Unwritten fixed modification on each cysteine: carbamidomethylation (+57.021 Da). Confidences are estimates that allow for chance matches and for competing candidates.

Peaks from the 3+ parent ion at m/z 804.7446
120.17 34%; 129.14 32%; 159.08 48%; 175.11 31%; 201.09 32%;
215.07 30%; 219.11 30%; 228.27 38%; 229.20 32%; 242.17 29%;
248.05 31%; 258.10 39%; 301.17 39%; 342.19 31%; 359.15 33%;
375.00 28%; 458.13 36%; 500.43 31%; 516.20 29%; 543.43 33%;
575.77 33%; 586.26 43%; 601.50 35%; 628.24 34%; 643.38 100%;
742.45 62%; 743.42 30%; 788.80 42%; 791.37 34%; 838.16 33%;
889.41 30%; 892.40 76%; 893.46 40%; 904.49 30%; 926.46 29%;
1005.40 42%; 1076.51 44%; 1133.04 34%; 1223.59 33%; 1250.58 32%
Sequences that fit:
1. FADLTGAEVGATFDQFVGGIALGR 90%
Mass error: -0.1 ppm
Cleavages seen: 7 of 23
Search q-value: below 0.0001
Stretches of unproven order: D3-Q15, G19-G23
Annotation: {"Imm-F": 120.17, "y1": 175.11, "b2-18": 201.09, "b2": 219.11, "y6": 586.26, "y7": 643.38, "y8": 742.45, "y8 13C": 743.42, "y9": 889.41, "b9 or y18^2+": 904.49, "y23^2+": 1133.04}

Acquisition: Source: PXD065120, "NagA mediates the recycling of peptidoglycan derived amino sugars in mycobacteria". Organism(s): Mycolicibacterium smegmatis. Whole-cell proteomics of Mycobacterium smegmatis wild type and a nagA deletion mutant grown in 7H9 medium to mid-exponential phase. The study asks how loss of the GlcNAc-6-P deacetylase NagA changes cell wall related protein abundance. The sample: material: whole cells; medium: Middlebrook 7H9; time: mid-exponential phase (OD600 0.8); genotype: nagA deletion mutant. Protein cleavage by trypsin. Data acquired on Orbitrap Fusion. Fragments were measured at unit resolution, so match them within 0.5 m/z.